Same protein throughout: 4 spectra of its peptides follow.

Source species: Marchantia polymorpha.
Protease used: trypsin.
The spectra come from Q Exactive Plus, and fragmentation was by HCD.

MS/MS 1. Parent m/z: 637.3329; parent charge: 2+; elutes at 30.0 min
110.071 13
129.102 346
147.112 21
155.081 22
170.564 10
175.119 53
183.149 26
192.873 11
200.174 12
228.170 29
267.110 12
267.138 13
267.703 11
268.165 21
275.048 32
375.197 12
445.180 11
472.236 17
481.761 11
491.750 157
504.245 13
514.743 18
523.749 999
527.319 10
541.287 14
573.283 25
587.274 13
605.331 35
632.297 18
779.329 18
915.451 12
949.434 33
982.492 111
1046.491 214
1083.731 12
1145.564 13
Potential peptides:
* KVPGLM(ox)QEAER 0.99
Peak labels:
- 155.081: int. PG
- 175.119: y1
- 200.174: a2
- 228.170: b2
- 268.165: int. PGL
- 375.197: y3
- 491.750: y9-64^2
- 504.245: y4
- 514.743: y9-18^2
- 523.749: y9^2
- 541.287: y10-64^2
- 573.283: y10^2
- 605.331: prec-64^2
- 632.297: y5
- 779.329: y6
- 949.434: y8
- 982.492: y9-64
- 1046.491: y9
- 1145.564: y10

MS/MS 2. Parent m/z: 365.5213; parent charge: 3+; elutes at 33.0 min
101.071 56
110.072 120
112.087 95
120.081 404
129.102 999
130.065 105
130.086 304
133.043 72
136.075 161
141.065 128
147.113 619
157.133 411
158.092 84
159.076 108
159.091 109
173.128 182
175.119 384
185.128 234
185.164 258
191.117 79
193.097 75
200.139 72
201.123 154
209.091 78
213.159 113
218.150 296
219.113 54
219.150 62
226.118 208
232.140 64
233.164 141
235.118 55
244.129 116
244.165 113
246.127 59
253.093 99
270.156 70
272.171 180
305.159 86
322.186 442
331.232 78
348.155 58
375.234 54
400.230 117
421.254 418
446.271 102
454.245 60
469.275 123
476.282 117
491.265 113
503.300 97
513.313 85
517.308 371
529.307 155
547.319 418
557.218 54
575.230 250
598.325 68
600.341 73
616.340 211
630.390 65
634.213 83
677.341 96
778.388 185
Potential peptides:
* KDESDVVFR 0.99
Peak labels:
- 112.087: R-17 immonium
- 120.081: F immonium
- 158.092: y1-17
- 175.119: y1
- 226.118: b2-18
- 244.129: b2
- 305.159: y2-17
- 322.186: y2
- 421.254: y3
- 503.300: y4-17
- 557.218: b5-18
- 575.230: b5

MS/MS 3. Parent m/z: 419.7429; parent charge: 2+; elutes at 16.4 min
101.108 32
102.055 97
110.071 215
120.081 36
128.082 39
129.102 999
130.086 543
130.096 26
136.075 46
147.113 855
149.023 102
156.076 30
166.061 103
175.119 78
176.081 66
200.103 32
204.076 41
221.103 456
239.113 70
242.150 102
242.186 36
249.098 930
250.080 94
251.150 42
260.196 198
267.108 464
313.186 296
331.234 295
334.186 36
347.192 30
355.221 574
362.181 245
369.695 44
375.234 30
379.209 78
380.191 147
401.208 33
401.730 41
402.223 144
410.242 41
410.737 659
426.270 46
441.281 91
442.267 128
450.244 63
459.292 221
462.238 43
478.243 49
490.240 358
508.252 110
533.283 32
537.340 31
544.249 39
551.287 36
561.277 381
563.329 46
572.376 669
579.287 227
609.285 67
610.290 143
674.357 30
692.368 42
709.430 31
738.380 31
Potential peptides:
* EHLQALK 0.99
Peak labels:
- 101.108: K immonium
- 102.055: a1
- 110.071: H immonium
- 129.102: y1-18
- 130.086: y1-17
- 147.113: y1
- 200.103: int. QA
- 239.113: a2
- 242.150: int. LQ
- 242.186: y2-18
- 249.098: b2-18
- 251.150: int. HL
- 260.196: y2
- 267.108: b2
- 313.186: int. LQA
- 331.234: y3
- 355.221: y6^2
- 362.181: b3-18
- 379.209: int. HLQ
- 380.191: b3
- 410.737: prec-18^2
- 426.270: int. LQAL
- 441.281: y4-18
- 442.267: y4-17
- 450.244: int. HLQA
- 459.292: y4
- 490.240: b4-18
- 508.252: b4
- 561.277: b5-18
- 572.376: y5
- 579.287: b5
- 674.357: b6-18
- 692.368: b6
- 709.430: y6

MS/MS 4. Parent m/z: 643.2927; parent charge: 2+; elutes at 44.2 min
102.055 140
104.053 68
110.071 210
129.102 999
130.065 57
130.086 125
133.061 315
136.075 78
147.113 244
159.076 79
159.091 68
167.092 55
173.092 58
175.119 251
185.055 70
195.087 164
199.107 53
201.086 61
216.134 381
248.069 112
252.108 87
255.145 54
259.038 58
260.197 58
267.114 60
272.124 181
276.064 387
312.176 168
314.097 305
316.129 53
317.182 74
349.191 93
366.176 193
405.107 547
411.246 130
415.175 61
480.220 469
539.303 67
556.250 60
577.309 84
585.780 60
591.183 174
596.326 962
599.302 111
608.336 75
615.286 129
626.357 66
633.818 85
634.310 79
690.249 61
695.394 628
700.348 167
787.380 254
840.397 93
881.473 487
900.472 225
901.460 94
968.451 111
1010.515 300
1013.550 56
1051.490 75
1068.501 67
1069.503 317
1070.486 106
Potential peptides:
* DC(cam)EWVGQVHR 0.99
Peak labels:
- 102.055: E immonium
- 110.071: H immonium
- 159.091: W immonium
- 175.119: y1
- 248.069: a2
- 276.064: b2
- 312.176: y2
- 405.107: b3
- 411.246: y3
- 539.303: y4
- 585.780: y9^2
- 591.183: b4
- 596.326: y5
- 690.249: b5
- 695.394: y6
- 881.473: y7
- 1010.515: y8

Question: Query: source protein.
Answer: Protein translocase subunit SecA (Mp_5g09750, A0AAF6BGP6).

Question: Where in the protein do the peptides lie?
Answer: DCEWVGQVHR (242-251), KDESDVVFR (505-513), KVPGLMQEAER (934-944), EHLQALK (957-963).

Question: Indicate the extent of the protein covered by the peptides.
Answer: 3% of the protein: 37 of 1058 residues.